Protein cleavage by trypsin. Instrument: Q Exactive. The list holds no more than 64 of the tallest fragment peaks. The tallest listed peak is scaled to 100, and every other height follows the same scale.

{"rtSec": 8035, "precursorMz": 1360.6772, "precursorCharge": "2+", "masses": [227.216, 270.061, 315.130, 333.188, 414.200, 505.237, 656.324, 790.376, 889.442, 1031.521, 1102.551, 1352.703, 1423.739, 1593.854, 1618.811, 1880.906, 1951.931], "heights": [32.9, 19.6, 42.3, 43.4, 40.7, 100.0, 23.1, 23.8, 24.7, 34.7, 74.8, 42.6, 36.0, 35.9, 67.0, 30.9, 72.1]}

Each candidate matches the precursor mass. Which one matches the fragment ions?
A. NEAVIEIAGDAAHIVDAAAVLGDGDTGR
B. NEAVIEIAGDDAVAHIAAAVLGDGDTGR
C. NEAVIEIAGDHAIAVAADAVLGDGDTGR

Answer: B

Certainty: almost certain, 99%
Matched peaks: y3 333.188, y5 505.237, y8 790.376, y9 889.442, y11 1031.521, y12 1102.551, y14 1352.703, y15 1423.739, y17 1593.854, y20 1880.906, y21 1951.931, b3 315.130, b4 414.200, b6 656.324, b16 1618.811